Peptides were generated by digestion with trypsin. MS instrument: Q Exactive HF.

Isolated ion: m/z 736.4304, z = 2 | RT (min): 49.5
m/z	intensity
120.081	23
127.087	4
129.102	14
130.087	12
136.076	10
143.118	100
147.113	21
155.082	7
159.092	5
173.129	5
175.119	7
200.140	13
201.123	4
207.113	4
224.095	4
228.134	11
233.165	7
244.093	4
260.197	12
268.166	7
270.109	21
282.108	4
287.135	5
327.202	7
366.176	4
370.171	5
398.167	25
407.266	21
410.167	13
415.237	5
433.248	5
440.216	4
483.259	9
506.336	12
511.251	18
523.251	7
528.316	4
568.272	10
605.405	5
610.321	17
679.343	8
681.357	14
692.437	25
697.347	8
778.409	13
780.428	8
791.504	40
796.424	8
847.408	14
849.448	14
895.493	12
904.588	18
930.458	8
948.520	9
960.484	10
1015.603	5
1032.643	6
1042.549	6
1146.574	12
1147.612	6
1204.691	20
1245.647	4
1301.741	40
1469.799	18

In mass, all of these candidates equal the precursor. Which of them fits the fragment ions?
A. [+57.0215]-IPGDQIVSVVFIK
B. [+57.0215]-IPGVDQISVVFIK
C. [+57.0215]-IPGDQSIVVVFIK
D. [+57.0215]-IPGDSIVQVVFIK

Chosen: A ([+57.0215]-IPGDQIVSVVFIK). Per candidate, the matched b and y ions number 16 for A, 10 for B, 12 for C and 10 for D.

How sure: 0.85
Peak annotations: 147.113 -> y1 | 260.197 -> y2 | 407.266 -> y3 | 506.336 -> y4 | 605.405 -> y5 | 692.437 -> y6 | 791.504 -> y7 | 904.588 -> y8 | 1032.643 -> y9 | 1204.691 -> y11 | 1301.741 -> y12 | 268.166 -> b2 | 440.216 -> b4 | 568.272 -> b5 | 681.357 -> b6 | 780.428 -> b7 | 129.102 -> y1-H2O | 130.087 -> y1-NH3 | 1015.603 -> y9-NH3 | 849.448 -> b8-H2O | 948.520 -> b9-H2O | 143.118 -> a1 | 127.087 -> PG-CO internal | 155.082 -> PG internal | 244.093 -> DQ internal | 270.109 -> PGD internal | 398.167 -> PGDQ internal | 433.248 -> SVVF internal | 511.251 -> PGDQI internal | 610.321 -> PGDQIV internal | 120.081 -> Imm-F